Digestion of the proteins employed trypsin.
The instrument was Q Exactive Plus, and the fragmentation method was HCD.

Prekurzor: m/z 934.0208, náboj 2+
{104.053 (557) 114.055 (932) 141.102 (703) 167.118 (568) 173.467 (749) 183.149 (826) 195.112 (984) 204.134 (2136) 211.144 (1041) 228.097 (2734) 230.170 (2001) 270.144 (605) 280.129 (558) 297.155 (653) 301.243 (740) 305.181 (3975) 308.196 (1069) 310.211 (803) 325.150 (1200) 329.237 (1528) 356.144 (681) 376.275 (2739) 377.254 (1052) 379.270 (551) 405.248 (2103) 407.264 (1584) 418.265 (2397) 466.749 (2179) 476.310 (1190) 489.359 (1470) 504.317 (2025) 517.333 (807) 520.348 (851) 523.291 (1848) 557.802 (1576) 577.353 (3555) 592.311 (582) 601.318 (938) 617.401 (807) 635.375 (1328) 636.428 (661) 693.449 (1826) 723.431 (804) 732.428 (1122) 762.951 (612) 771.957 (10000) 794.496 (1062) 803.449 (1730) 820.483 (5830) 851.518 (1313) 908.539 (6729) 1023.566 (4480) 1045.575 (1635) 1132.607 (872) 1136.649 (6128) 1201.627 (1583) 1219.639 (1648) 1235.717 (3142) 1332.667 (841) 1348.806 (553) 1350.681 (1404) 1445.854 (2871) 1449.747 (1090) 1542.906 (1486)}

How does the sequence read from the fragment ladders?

The precursor appears at m/z 934.0208 with charge 2+; its neutral mass is 1866.027 Da.

y series, C-terminal residue first, counted from water plus a proton (19.018):
y1 376.275: +357.257 = K(+229.16)
y2 489.359: +113.084 = L/I
y3 636.428: +147.069 = F
y4 693.449: +57.021 = G
y5 794.496: +101.047 = T
y6 851.518: +57.022 = G
y7 908.539: +57.021 = G
y8 1023.566: +115.027 = D
y9 1136.649: +113.083 = L/I
y10 1235.717: +99.068 = V
y11 1348.806: +113.089 = L/I
y12 1445.854: +97.048 = P
y13 1542.906: +97.052 = P
Last y ion to MH+: 324.13 = a gap, left open

b series, reading in from the N-terminus, initial value a proton (1.007):
b1 114.055: +113.048 = A with the terminal +42.01
b2 228.097: +114.042 = N
b3 325.150: +97.053 = P

For the matched peptide, (ac)-ANPPPIVLDGGTGFLK(tmt), the calculated mass is 1866.045 Da. The mass differences alone cannot distinguish L from I.

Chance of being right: 0.90
Assignments: 771.957 [y13++] | 908.539 [y7] | 1136.649 [y9] | 820.483 [y14++] | 1023.566 [y8] | 1235.717 [y10] | 1445.854 [y12] | 376.275 [y1] | 228.097 [b2] | 405.248 [internal PPPI] | 504.317 [internal PPPIV] | 230.170 [cleaved tag] | 693.449 [y4] | 407.264 [internal PPIV] | 1542.906 [y13] | 489.359 [y2] | 635.375 [internal PPIVLD] | 851.518 [y6] | 325.150 [b3] | 308.196 [internal PPI] | 794.496 [y5] | 211.144 [internal PI] | 195.112 [internal PP] | 114.055 [b1] | 520.348 [internal PPIVL] | 183.149 [internal PI-CO] | 617.401 [internal PPPIVL] | 723.431 [y12++] | 310.211 [internal PIV] | 636.428 [y3] | 297.155 [a3] | 762.951 [y13-H2O++] | 167.118 [internal PP-CO] | 1348.806 [y11]